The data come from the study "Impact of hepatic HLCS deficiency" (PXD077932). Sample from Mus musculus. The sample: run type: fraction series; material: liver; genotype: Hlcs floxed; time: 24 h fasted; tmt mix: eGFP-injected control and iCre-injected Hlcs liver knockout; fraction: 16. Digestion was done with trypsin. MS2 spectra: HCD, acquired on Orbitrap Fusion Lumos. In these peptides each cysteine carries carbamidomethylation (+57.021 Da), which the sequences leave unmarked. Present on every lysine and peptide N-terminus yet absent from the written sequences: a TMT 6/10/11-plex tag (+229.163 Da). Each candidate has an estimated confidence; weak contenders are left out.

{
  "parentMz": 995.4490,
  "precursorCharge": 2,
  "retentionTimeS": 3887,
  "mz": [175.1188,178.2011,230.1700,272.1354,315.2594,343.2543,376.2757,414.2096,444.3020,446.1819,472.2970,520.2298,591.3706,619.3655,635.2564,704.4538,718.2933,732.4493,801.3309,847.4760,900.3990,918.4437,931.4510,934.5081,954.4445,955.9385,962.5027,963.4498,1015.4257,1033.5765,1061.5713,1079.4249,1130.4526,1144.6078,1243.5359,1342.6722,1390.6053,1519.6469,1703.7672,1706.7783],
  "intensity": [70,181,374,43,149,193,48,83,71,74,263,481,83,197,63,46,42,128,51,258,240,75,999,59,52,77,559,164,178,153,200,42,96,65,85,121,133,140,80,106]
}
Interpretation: IEFLDDVM(ox)M(ox)DACNR - 99%
Calculated monoisotopic mass: 1988.8845 Da; Error: -0.5 ppm; Share of listed intensity explained: 57%; Bond coverage: 10 of 13; Protein match: Probable D-lactate dehydrogenase, mitochondrial (Ldhd, Q7TNG8); Protein positions: 276-289
Annotation:
175.1188 y1
230.1700 intact tag
272.1354 y2-NH3
315.2594 a1
343.2543 b1
444.3020 a2
472.2970 b2
520.2298 y4
591.3706 a3
619.3655 b3
635.2564 y5
704.4538 a4
718.2933 y6-CH4SO
732.4493 b4
847.4760 b5
934.5081 a6
962.5027 b6
963.4498 parent-CH4SO^2+
1033.5765 a7
1061.5713 b7
1079.4249 y9-CH4SO
1144.6078 b8-CH4SO